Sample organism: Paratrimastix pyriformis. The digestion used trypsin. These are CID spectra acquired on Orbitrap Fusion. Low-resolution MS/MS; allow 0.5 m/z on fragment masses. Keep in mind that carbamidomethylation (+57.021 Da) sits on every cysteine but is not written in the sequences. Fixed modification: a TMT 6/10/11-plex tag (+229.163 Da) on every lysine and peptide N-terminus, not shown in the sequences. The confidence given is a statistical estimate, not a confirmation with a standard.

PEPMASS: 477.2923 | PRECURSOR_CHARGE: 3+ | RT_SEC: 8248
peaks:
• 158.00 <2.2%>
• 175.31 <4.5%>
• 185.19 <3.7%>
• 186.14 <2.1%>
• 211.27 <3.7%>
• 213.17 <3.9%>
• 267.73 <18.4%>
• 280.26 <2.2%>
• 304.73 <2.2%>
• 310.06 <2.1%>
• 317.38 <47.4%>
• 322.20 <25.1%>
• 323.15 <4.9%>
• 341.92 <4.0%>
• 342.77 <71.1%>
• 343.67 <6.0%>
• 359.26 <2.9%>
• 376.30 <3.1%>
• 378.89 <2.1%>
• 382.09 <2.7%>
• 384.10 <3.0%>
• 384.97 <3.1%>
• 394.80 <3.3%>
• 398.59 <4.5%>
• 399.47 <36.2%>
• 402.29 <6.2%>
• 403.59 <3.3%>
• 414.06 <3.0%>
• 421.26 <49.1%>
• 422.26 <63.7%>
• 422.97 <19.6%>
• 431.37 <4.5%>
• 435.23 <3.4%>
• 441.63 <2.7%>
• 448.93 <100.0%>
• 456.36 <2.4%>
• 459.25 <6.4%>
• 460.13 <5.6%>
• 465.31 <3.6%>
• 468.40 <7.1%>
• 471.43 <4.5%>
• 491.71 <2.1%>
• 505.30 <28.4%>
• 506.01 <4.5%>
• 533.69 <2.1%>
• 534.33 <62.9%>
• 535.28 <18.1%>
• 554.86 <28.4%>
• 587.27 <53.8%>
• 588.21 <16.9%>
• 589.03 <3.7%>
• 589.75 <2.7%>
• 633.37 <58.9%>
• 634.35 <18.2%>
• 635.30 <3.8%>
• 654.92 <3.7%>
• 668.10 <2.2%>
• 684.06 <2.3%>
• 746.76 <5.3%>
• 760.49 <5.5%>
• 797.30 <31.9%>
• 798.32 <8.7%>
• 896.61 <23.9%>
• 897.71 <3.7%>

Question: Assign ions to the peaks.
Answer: y2 +FR (322.20), y3 +V (421.26), y4 +I (534.33), y4++ (267.73), y5 +V (633.37), y5++ (317.38), y7++ +PI (422.26), b1 +E (359.26), b3 +DI (587.27), b4++ +P (342.77), b5 +I (797.30), b5++ (399.47), b6 +V (896.61), b6++ (448.93), b7++ +I (505.30), b8++ +V (554.86), y4 iso1 (535.28), b3 iso1 (588.21), y5 iso1 (634.35), b5 iso1 (798.32), b6 iso1 (897.71)

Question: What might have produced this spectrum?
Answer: EDIPIVIVFR
Probability correct: 99%

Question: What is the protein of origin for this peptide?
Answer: DNA-directed RNA polymerase subunit beta (PAPYR_7509, A0ABQ8UHD9), residues 264 to 273.

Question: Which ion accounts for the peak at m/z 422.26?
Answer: m/z 422.26 represents y7++, namely the last 7 residues (PIVIVFR), charge 2+.